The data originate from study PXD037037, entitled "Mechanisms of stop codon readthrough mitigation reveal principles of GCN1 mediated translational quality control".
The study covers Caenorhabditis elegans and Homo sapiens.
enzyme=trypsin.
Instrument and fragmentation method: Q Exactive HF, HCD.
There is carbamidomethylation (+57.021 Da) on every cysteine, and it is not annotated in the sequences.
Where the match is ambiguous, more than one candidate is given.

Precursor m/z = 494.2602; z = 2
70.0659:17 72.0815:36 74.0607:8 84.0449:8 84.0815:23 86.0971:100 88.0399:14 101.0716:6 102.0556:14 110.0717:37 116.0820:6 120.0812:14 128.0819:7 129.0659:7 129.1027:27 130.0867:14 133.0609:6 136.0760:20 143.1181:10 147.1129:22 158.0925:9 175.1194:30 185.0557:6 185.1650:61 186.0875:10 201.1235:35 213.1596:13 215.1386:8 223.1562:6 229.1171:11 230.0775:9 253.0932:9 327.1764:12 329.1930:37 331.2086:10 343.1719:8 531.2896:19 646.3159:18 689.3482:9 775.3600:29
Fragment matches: 86.0971 (immonium L/I) | 185.1650 (a2) | 72.0815 (immonium V) | 175.1194 (y1) | 775.3600 (y7) | 531.2896 (y5) | 646.3159 (y6) | 102.0556 (immonium E) | 213.1596 (b2) | 331.2086 (y3) | 158.0925 (y1-NH3) | 84.0449 (immonium E-H2O)
Proposed peptides: {"VIEN(deam)AEGVR": 0.99}
Molecular formula: C41H70N12O16 | Theoretical neutral mass: 986.5033 Da | Mass error: +2.6 ppm | Intensity explained: 47% | Organism: Caenorhabditis elegans | Neutral mass: 986.506 Da | Order not shown by the fragments: V1-I2, A5-E6, G7-V8